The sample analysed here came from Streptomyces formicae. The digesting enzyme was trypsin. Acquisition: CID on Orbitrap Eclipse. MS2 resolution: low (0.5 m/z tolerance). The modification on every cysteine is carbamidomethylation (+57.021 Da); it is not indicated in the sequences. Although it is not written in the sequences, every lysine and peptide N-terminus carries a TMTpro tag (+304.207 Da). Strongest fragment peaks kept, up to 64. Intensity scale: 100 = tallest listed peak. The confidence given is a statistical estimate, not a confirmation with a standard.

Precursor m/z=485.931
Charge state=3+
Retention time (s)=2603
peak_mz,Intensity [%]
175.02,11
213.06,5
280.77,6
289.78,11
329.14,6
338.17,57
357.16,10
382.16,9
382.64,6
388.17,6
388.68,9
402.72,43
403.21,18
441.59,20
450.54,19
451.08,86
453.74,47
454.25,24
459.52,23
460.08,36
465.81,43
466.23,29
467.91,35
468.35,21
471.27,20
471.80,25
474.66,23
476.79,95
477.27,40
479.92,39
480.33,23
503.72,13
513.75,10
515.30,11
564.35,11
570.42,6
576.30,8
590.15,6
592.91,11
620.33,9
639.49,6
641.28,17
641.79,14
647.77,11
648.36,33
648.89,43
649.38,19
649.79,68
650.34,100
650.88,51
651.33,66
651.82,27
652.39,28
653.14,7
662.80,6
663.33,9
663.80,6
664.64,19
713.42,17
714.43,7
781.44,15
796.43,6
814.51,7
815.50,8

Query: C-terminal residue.
That is arginine (R).

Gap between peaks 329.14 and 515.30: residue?
The step is 186.16; tryptophan (W) has residue mass 186.08 and matches it.

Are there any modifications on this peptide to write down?
No modifications to list.

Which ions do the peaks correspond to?
175.02 [y1+ +R]; 329.14 [y3+ +GP]; 515.30 [y4+ +W]; 781.44 [y6+ +EH]; 280.77 [b2++ +VR]; 338.17 [b3++ +D]; 402.72 [b4++ +E]; 471.27 [b5++ +H]; 564.35 [b6++ +W]; 592.91 [b7++ +G]; 641.28 [b8++ +P]; 479.92 [parent-H2O+++]

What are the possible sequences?
- VRDEHWGPR (prob. 99%)